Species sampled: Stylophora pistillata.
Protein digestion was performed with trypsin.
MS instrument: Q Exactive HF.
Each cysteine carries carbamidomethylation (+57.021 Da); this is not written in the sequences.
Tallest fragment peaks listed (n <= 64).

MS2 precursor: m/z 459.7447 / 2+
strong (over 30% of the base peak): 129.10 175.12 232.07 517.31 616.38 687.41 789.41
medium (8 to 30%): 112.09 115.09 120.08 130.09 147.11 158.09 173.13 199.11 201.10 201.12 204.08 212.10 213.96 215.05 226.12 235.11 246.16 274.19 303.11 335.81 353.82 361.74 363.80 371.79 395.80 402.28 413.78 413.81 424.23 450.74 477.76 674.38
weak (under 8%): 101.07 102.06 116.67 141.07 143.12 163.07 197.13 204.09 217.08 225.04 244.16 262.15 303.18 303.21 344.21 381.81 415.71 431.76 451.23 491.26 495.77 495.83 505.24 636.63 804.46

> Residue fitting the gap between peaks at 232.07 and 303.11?
Difference 71.04, in line with alanine (A) (residue mass 71.04).

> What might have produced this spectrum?
  ACAVDVKR	0.99

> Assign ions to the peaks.
175.12 y1 | 303.21 y2 | 402.28 y3 | 517.31 y4 | 616.38 y5 | 687.41 y6 | 344.21 y6^2+ | 424.23 y7^2+ | 232.07 b2 | 303.11 b3 | 158.09 y1-NH3 | 415.71 y7-NH3^2+ | 204.08 a2 | 451.23 precursor-NH3^2+ | 112.09 imm. R-NH3